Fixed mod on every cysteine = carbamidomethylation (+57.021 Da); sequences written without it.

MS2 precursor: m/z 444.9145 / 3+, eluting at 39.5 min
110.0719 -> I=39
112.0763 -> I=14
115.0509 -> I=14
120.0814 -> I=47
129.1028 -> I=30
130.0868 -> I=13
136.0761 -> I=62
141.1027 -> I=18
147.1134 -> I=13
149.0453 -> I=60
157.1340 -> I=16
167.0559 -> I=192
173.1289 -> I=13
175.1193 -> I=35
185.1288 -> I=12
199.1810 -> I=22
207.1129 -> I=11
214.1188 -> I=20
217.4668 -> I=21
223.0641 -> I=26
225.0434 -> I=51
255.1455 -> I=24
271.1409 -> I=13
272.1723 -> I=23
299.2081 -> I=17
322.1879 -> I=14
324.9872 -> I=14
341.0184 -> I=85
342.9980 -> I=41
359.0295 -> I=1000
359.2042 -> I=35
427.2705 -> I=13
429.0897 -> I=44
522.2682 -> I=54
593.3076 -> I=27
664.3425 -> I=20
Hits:
  IAK(gg)LEAAYSPR | 90%
Modified residues: a diglycine remnant of ubiquitin on K3 | Calculated monoisotopic mass: 1331.7197 Da | Intensity explained: 15% | Source protein: Small subunit processome component 20 homolog (UTP20, O75691) | Precursor neutral mass: 1331.722 Da
Annotated peaks: 175.1193 y(1) | 272.1723 y(2) | 359.2042 y(3) | 522.2682 y(4) | 593.3076 y(5) | 664.3425 y(6) | 185.1288 b(2) | 427.2705 b(3) | 255.1455 y(2)-NH3 | 157.1340 a(2) | 136.0761 immonium Y

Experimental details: The biological source of the sample is Homo sapiens. Experimental condition: strain: U2OS; material: cells; treatment: MG132 (proteasome inhibitor); dose: 10 µM; time: 4 h; medium: DMEM with 10% fetal bovine serum; extract: diGly (K-ε-GG) antibody enrichment; fraction: pool P2. Enzymatic digestion was performed using trypsin. Recorded with HCD fragmentation (instrument: Q Exactive).